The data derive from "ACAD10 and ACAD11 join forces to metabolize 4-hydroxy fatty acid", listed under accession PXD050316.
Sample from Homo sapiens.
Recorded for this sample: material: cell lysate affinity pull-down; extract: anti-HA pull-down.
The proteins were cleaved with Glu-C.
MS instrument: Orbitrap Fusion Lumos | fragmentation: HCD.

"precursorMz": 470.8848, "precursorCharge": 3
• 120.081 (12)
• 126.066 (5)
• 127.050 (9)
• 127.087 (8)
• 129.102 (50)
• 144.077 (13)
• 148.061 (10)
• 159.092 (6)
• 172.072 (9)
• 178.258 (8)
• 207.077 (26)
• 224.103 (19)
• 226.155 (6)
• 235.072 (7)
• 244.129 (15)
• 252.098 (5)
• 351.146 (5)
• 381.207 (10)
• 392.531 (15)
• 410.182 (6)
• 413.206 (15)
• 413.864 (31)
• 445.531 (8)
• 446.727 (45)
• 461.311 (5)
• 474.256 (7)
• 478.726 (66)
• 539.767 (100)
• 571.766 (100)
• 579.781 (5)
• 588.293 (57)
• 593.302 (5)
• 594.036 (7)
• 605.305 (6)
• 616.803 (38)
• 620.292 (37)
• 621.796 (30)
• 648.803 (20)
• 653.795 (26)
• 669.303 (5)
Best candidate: NGPWMRFM(+15.99)RAE
Match probability: 98%
Competing matches: none found
Mods: oxidation on M8; Chemical formula: C61H91N19O16S2; Monoisotopic mass: 1409.6333 Da; Precursor mass error: -0.5 ppm; Bond coverage: 7 of 10; Source protein: Acyl-CoA dehydrogenase family member 10 (ACAD10, Q6JQN1); Location: 85-95
Ion assignments:
120.081 → imm. F
144.077 → a2
148.061 → y1
159.092 → imm. W
172.072 → b2
252.098 → b3-NH3
381.207 → y6-CH4SO(2+)
413.206 → y6(2+)
413.864 → y9(3+)
446.727 → y7-CH4SO(2+)
478.726 → y7(2+)
539.767 → y8-CH4SO(2+)
571.766 → y8(2+)
588.293 → y9-CH4SO(2+)
605.305 → y5-CH4SO
616.803 → y10-CH4SO(2+)
620.292 → y9(2+)
648.803 → y10(2+)
669.303 → y5